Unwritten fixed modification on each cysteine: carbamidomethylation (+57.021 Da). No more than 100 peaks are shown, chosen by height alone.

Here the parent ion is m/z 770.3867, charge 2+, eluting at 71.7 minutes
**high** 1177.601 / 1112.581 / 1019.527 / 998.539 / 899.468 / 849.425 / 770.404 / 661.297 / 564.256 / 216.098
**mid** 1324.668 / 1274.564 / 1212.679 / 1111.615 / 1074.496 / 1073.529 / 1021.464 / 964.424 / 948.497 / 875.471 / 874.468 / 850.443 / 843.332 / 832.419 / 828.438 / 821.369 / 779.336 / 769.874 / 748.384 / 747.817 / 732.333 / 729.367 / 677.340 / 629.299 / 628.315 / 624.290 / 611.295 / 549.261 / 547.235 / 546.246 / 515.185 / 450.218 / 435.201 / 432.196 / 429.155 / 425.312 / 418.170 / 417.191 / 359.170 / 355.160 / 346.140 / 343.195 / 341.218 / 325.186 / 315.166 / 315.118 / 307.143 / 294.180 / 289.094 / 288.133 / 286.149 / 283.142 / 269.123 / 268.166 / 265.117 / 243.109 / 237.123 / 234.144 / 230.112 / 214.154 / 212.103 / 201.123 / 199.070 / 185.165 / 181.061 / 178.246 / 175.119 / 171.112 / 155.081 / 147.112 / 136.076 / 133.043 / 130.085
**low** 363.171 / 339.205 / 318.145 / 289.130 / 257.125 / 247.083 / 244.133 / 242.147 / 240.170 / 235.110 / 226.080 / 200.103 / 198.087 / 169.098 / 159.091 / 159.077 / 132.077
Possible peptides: {"SQFSAAVTALNSESK": 0.99}
Modified residues: none
Chemical formula: C65H106N18O25
Theoretical neutral mass: 1538.7577 Da
Mass error: +0.8 ppm
Cleavages seen: 12 of 14
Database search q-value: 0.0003
Peptide ends: one end was not made by the enzyme
Fragment matches: y(1)-NH3 130.085 | y(1) 147.112 | b(2)-H2O 198.087 | b(2)-NH3 199.070 | internal SAA-H2O 212.103 | b(2) 216.098 | internal SAA 230.112 | y(2) 234.144 | internal AAV 242.147 | internal LNS 315.166 | internal AAVT 343.195 | b(3)-NH3 346.140 | b(3) 363.171 | y(4) 450.218 | y(5)-H2O 546.246 | y(5)-NH3 547.235 | y(5) 564.256 | y(6) 677.340 | y(7) 748.384 | y(8)-NH3 832.419 | y(8) 849.425 | y(9) 948.497 | y(10) 1019.527 | b(11)-NH3 1073.529 | b(12) 1177.601 | y(13) 1324.668

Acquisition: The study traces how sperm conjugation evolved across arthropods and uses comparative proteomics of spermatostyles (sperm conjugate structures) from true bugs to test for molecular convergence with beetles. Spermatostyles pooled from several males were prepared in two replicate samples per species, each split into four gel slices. Recorded for this sample: organism: Cuerna striata; material: spermatostyles (pooled from several males); extract: SDS-PAGE gel slice, in-gel tryptic digest; fraction: gel slice 3. Enzyme: trypsin. MS instrument: Orbitrap Fusion Lumos.